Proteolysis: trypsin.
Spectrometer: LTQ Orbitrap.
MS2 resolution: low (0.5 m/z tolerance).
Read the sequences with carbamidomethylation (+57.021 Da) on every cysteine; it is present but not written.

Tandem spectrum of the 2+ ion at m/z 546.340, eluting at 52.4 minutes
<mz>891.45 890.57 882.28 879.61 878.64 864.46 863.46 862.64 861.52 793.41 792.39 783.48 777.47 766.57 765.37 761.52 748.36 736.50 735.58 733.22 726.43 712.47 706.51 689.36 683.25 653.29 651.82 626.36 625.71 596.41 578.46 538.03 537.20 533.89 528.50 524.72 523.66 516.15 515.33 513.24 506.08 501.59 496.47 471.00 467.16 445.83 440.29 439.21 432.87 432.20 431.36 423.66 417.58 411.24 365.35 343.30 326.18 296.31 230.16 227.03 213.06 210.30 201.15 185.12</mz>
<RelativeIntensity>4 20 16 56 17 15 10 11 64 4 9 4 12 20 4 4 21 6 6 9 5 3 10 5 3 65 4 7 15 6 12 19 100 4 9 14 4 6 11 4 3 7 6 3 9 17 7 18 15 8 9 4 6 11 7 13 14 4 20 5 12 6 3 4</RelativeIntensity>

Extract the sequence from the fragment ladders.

From precursor m/z 546.340 and charge 2+, the neutral mass comes to 1090.665 Da.

The y ions, taken from the C-terminus, build up from water plus a proton (19.018):
y 467.16: +448.14 = a gap of unknown composition
y 596.41: +129.25 = E
y 653.29: +56.88 = G
y 766.57: +113.28 = L/I
y 879.61: +113.04 = L/I
The gap from the last y ion to the whole peptide (MH+) is 212.06, which corresponds to a gap that fits D + P, or L/I + V (order open)

b series read N-terminus first; origin at a proton (1.007):
b2 213.06: +212.05 = a gap that fits D + P, or L/I + V (order open)
b3 326.18: +113.12 = L/I
b4 439.21: +113.03 = L/I
b5 496.47: +57.26 = G
b7 712.47: +216.00 = a gap that fits D + T, or E + S (order open)
b8 783.48: +71.01 = A
b9 882.28: +98.80 = V
Step from the final b ion to the whole peptide (MH+ - H2O): 191.38 = a gap of unknown composition

Joining the ladders at b 712.47 and y 467.16: 86.95 = S

Sequence with mass gaps: [212.05 Da]LLGESAV[191.38 Da]. L = Leu or Ile.

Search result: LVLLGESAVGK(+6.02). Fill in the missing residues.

LV accounts for the 212.05 gap (calc. 212.152).
GK(+6.02) accounts for the 191.38 gap (calc. 191.137).
Total: 1090.669 Da calculated, 1090.665 Da from the precursor.

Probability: 99%
Annotated peaks:
ion	m/z
a2	185.12
b2	213.06
b3	326.18
a4	411.24
b4	439.21
y5	467.16
b5	496.47
prec-H2O²⁺	537.20
y6	596.41
y7	653.29
b7	712.47
y8-H2O	748.36
b8-H2O	765.37
y8	766.57
b8	783.48
b9-H2O	864.46
y9	879.61
b9	882.28